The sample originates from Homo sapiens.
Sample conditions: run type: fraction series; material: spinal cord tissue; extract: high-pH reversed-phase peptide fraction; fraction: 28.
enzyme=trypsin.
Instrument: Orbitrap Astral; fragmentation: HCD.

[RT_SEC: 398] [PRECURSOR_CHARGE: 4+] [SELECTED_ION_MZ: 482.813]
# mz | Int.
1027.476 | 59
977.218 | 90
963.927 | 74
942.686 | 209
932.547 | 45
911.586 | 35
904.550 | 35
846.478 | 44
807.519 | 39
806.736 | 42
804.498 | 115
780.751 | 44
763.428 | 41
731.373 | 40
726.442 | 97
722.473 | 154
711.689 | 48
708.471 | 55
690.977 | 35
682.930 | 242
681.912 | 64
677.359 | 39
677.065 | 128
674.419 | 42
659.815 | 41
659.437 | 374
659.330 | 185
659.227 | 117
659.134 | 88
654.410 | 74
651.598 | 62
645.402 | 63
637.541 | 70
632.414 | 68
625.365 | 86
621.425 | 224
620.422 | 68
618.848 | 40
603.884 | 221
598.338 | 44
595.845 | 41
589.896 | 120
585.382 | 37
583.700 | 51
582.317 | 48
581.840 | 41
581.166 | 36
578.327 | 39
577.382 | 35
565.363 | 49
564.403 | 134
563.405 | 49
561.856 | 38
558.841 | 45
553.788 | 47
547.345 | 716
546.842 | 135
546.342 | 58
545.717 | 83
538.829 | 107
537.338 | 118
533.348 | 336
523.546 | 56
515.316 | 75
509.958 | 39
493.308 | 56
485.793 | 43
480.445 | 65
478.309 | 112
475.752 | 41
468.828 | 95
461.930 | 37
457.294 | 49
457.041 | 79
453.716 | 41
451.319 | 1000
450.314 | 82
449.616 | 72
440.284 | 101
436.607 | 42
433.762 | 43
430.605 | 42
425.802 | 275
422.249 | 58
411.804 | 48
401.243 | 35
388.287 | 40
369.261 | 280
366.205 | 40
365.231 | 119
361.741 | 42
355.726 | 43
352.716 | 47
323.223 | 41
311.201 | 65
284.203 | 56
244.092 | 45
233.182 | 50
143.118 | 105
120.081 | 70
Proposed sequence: [+304.2071]-K[+304.2071]INELTGIK[+304.2071]
Match probability: 99%
Chemical formula: C69[13C]21H157N15[15N]6O23
Matched intensity: 38%
Backbone bonds with an ion: 7 of 8
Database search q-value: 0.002
Source protein: 26S proteasome regulatory subunit 7 (PSMC2, P35998)
Taxon: Homo sapiens
Order not shown by the fragments: N3-E4
Annotated peaks: y1 at 451.319 | b4(2+) at 547.345 | b1(2+) at 369.261 | b2(2+) at 425.802 | b7(2+) at 682.930 | y3 at 621.425 | b5(2+) at 603.884 | y4 at 722.473 | y2 at 564.403 | prec-H2O(4+) at 478.309 | b4-NH3(2+) at 538.829 | b6(2+) at 654.410 | b6-H2O(2+) at 645.402 | y4(2+) at 361.741